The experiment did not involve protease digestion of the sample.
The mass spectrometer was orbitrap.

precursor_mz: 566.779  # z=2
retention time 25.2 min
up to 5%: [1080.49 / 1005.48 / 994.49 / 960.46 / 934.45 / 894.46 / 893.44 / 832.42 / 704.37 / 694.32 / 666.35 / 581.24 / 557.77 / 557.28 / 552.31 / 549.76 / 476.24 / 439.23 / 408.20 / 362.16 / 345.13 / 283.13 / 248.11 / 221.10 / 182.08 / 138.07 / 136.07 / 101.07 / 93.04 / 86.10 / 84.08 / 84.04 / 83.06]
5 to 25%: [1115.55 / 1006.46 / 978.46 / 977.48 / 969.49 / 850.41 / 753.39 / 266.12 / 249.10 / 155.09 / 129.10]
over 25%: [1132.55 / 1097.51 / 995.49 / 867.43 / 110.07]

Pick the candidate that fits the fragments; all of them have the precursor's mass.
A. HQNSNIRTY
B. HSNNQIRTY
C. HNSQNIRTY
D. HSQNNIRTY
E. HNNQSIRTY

A

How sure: confident
What each peak is:
182.08  y_1
283.13  y_2
439.23  y_3
552.31  y_4
666.35  y_5
753.39  y_6
867.43  y_7
995.49  y_8
266.12  b_2
581.24  b_5
694.32  b_6
476.24  b_8^2
850.41  y_7-17
977.48  y_8-18
978.46  y_8-17
248.11  b_2-18
249.10  b_2-17
362.16  b_3-18
832.42  b_7-18
934.45  b_8-17
557.77  p-18^2
1132.55  p
84.04  Q-17 immonium
86.10  L/I immonium
101.07  Q immonium
110.07  H immonium
136.07  Y immonium